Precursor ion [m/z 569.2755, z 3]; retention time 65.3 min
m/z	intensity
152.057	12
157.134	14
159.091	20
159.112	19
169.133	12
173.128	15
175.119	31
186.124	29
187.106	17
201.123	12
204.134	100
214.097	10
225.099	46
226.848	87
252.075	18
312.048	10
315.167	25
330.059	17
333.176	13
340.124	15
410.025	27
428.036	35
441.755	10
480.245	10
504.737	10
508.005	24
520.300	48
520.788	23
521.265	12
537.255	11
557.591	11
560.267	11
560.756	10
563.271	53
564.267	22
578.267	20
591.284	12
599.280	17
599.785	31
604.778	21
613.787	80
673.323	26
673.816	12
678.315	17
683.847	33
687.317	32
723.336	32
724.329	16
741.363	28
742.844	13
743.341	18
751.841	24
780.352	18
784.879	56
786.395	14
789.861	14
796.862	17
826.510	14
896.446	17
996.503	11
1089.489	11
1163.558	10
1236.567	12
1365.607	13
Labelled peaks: 204.13 = y_2 +GK; 333.18 = y_3 +E; 480.25 = y_4 +F; 896.45 = y_8; 683.85 = y_11++ +WQR; 741.36 = y_12++ +D; 784.88 = y_13++ +S; 225.10 = b_2 +HS; 340.12 = b_3 +D; 504.74 = b_8++; 578.27 = b_9++ +F; 613.79 = b_10++ +A; 687.32 = b_11++ +F; 751.84 = b_12++ +E; 780.35 = b_13++ +G; 186.12 = y_2-H2O; 187.11 = y_2-NH3; 315.17 = y_3-H2O; 604.78 = b_10-H2O++; 678.32 = b_11-H2O++; 742.84 = b_12-H2O++; 743.34 = b_12-NH3++; 563.27 = p-H2O+++; 159.09 = Imm-W
Likeliest peptide: HSDWQRPTFAFEGK (confident, 99%)
Modified residues: none
Elemental formula: C78H108N22O22
Calculated monoisotopic mass: 1704.8009 Da
Precursor mass error: +2.2 ppm
Explained intensity: 48%
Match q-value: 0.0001
Measured neutral mass: 1704.805 Da
Order taken from the database: W4-R6, P7-T8

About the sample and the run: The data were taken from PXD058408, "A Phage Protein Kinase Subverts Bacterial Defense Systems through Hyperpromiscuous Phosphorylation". Species of origin: Escherichia coli. The sample: material: cells. The peptides come from proteins digested with trypsin. MS/MS fragmentation: HCD.